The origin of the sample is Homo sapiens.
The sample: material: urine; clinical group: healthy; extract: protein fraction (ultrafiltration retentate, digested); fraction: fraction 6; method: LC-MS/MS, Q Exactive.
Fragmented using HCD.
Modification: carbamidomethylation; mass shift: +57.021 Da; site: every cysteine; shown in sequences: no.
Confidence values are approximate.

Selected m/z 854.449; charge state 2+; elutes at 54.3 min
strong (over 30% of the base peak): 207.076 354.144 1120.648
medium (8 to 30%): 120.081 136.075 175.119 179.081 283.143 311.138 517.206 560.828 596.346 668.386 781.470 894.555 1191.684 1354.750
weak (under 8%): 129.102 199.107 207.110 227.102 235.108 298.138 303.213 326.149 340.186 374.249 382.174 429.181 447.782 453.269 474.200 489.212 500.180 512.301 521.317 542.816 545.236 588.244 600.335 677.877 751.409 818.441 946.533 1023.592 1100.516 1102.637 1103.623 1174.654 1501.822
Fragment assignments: {"immonium F": 120.081, "immonium Y": 136.075, "y1": 175.119, "a1": 179.081, "int. PE-CO": 199.107, "b1": 207.076, "int. YA-CO": 207.110, "int. PE": 227.102, "int. YA": 235.108, "int. FY-CO": 283.143, "int. APE": 298.138, "y2": 303.213, "int. FY": 311.138, "a2": 326.149, "int. PEL": 340.186, "b2": 354.144, "y3": 374.249, "int. FYA": 382.174, "y7++": 447.782, "int. PELL": 453.269, "a3": 489.212, "y8++": 512.301, "b3": 517.206, "y4": 521.317, "y9++": 560.828, "b4": 588.244, "y10++": 596.346, "int. PELLF": 600.335, "y5": 668.386, "y11++": 677.877, "y12++": 751.409, "y6": 781.470, "y7": 894.555, "y8": 1023.592, "y9-H2O": 1102.637, "y9-NH3": 1103.623, "y9": 1120.648, "y10-NH3": 1174.654, "y10": 1191.684, "y11": 1354.750, "y12": 1501.822}
Peptide: (carb)-YFYAPELLFFAKR [99%]
PTMs: carbamylation on the N-terminus; Chemical formula: C86H118N18O19; Theoretical neutral mass: 1706.8821 Da; Protein match: Albumin (ALB, P02768); Location: 172-184; Protein's organism: Homo sapiens; Order not shown by the fragments: none